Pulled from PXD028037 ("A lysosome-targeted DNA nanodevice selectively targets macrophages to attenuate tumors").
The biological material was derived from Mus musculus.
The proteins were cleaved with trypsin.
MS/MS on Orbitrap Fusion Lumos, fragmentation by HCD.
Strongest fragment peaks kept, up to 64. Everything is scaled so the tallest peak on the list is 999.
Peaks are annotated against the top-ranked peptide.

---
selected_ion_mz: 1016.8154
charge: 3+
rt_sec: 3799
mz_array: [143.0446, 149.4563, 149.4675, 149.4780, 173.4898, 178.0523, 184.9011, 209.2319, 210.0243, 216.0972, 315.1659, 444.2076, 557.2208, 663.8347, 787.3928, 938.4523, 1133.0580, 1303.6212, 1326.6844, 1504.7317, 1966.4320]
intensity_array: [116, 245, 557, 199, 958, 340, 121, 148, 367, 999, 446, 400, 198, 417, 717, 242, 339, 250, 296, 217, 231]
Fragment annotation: {"787.3928": "y8", "663.8347": "y13++", "216.0972": "b2 +SQ", "315.1659": "b3 +V", "444.2076": "b4 +E"}
Proposed sequence: SQVEPEDPKSQVGPEDPQSQVGPEQAASK
Chance of being right: 0.60
Precursor neutral mass: 3047.424 Da